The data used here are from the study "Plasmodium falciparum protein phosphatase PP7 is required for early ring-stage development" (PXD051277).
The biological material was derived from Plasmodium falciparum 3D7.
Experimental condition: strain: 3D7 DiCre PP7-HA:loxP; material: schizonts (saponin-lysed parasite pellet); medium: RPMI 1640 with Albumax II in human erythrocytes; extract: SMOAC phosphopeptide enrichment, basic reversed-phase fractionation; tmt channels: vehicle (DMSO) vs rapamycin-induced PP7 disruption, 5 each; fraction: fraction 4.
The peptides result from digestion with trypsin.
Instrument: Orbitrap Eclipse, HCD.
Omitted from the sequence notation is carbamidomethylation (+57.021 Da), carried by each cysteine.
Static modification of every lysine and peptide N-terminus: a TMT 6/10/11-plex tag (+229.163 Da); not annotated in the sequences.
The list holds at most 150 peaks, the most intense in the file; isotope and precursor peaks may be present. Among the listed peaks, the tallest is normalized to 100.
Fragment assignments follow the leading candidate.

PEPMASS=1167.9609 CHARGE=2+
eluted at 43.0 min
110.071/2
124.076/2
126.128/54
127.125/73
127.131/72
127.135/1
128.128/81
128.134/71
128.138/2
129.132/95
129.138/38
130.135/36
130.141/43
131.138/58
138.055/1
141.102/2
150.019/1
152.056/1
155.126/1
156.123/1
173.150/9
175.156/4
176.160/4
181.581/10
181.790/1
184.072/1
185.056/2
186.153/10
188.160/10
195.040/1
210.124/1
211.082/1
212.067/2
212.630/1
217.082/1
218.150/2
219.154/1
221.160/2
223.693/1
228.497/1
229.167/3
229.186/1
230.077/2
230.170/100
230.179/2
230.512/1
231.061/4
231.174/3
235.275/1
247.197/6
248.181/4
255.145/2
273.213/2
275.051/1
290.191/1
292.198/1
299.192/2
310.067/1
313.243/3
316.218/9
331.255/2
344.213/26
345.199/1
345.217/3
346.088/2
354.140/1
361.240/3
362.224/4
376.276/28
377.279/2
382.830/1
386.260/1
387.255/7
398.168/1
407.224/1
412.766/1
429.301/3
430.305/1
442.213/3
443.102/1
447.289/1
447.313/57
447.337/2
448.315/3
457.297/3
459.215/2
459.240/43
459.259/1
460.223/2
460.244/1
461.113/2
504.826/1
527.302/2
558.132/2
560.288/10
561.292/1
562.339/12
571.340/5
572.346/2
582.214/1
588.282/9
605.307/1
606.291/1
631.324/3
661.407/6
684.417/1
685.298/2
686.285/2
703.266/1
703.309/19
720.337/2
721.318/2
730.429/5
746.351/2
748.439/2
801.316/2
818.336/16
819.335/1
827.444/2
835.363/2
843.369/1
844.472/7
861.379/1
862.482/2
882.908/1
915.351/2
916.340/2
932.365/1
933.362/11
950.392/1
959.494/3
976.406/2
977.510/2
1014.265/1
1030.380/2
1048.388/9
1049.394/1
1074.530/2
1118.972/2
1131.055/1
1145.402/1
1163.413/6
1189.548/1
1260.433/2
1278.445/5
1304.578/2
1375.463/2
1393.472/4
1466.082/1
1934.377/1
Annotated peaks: 126.128 = reporter | 127.125 = reporter | 127.131 = reporter | 127.135 = reporter | 128.128 = reporter | 128.134 = reporter | 128.138 = reporter | 129.132 = reporter | 129.138 = reporter | 130.135 = reporter | 130.141 = reporter | 131.138 = reporter | 230.077 = internal DN | 230.170 = whole tag | 231.061 = internal DD | 316.218 = a1 | 344.213 = b1 | 345.217 = b1 isotope | 346.088 = internal DDD | 376.276 = y1 | 377.279 = y1 isotope | 429.301 = y2-18 | 430.305 = y2-18 isotope | 442.213 = b2-17 | 447.313 = y2 | 448.315 = y2 isotope | 459.240 = b2 | 460.244 = b2 isotope | 461.113 = internal DDDD | 560.288 = a3 | 561.292 = a3 isotope | 562.339 = y3 | 588.282 = b3 | 661.407 = y4 | 685.298 = b4-18 | 686.285 = b4-17 | 703.309 = b4 | 730.429 = y5-98 | 801.316 = b5-17 | 818.336 = b5 | 819.335 = b5 isotope | 844.472 = y6-98 | 915.351 = b6-18 | 916.340 = b6-17 | 933.362 = b6 | 959.494 = y7-98 | 1030.380 = b7-18 | 1048.388 = b7 | 1049.394 = b7 isotope | 1074.530 = y8-98 | 1118.972 = parent-98(2+) | 1145.402 = b8-18 | 1163.413 = b8 | 1189.548 = y9-98 | 1260.433 = b9-18 | 1278.445 = b9 | 1304.578 = y10-98 | 1375.463 = b10-18 | 1393.472 = b10
Suggested sequence: NDEDDDDDDDNS(+79.97)VDAK, confident
Mods: phosphorylation on S12
Monoisotopic mass: 2333.9062 Da
Explained intensity: 85%
Cleavages seen: 14 of 15
Observed mass: 2333.907 Da